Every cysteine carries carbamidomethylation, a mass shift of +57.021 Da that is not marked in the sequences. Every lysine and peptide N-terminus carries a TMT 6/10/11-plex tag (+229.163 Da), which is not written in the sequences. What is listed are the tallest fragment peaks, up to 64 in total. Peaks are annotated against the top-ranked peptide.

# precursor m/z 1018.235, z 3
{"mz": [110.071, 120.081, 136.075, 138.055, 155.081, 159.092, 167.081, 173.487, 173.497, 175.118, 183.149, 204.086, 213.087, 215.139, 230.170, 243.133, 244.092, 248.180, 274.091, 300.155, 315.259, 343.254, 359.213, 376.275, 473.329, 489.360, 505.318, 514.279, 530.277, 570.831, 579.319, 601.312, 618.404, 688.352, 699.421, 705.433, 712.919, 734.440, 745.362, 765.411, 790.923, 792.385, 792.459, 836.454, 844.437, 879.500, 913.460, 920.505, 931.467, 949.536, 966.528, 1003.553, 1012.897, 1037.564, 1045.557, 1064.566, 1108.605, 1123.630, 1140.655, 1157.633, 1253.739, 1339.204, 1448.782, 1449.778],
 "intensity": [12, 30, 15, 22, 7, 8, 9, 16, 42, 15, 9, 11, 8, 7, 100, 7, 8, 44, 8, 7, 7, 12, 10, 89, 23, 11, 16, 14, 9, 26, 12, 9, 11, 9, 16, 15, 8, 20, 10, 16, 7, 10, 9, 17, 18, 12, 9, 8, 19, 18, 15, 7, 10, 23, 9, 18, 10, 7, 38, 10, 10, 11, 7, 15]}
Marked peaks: 376.275: y1; 1140.655: y8; 570.831: y8^2+; 1253.739: y9; 734.440: y11^2+; 359.213: b1; 530.277: b3; 601.312: b4; 745.362: b6; 844.437: b7; 931.467: b8; 1157.633: b10; 1339.204: b24^2+; 1123.630: y8-NH3; 913.460: b8-H2O; 300.155: internal ALD; 230.170: tag ion
Proposed peptide: EGNASGVSLLEALDTILPPTRPTDK - 0.99
Elemental formula: C128[13C]8H228N32[15N]2O44; Monoisotopic mass: 3051.6858 Da; Explained intensity: 38%; Cleavages seen: 11 of 24; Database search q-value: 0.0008; Measured neutral mass: 3051.683 Da; Order not shown by the fragments: G2-N3, S5-G6, E11-D14, T15-I16, P18-D24

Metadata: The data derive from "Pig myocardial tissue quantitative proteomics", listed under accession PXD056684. This sample is of Sus scrofa domesticus origin. Recorded for this sample: strain: Large White; material: myocardial tissue. Proteins were subjected to digestion with trypsin. Measured on Orbitrap Fusion (HCD).